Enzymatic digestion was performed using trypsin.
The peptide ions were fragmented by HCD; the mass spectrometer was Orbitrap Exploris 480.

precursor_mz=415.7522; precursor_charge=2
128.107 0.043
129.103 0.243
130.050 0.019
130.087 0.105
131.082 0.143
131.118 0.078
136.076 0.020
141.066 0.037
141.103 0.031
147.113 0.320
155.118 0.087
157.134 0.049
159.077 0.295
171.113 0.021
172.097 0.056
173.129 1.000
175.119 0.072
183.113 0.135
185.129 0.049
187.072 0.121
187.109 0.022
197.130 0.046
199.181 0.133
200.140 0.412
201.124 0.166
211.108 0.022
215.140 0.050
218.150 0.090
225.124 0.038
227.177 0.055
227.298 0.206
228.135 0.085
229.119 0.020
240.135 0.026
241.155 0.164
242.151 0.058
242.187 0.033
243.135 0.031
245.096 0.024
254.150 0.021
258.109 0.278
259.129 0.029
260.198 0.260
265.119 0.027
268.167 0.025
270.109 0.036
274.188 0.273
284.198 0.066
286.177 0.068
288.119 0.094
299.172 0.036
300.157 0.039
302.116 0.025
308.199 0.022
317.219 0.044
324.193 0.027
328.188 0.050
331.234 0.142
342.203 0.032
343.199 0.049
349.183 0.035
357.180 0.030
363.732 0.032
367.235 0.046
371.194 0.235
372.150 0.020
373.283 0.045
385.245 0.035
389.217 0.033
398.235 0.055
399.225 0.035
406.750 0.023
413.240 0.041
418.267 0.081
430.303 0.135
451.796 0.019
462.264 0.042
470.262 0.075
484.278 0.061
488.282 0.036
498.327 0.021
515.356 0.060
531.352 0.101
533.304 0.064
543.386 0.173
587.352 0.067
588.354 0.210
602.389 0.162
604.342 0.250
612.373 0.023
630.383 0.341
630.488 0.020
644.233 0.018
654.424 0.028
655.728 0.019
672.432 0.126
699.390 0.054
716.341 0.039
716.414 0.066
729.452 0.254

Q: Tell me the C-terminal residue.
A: K (lysine).

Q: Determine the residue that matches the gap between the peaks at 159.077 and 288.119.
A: Observed difference: 129.042. Matching residue: glutamate (E). Residue mass: 129.043.

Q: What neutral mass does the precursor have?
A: A neutral mass of 829.490 Da follows from (m/z − 1.00728) × 2.

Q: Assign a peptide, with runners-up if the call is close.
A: TGEIVALK
How sure: 95%

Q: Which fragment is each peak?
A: 147.113 = y1, 260.198 = y2, 331.234 = y3, 430.303 = y4, 543.386 = y5, 672.432 = y6, 729.452 = y7, 159.077 = b2, 288.119 = b3, 129.103 = y1-H2O, 130.087 = y1-NH3, 242.187 = y2-H2O, 654.424 = y6-H2O, 141.066 = b2-H2O, 270.109 = b3-H2O, 131.082 = a2, 406.750 = precursor-H2O 2+, 284.198 = internal IVA, 300.157 = internal GEI, 324.193 = internal EIV-H2O, 342.203 = internal EIV, 399.225 = internal GEIV, 413.240 = internal EIVA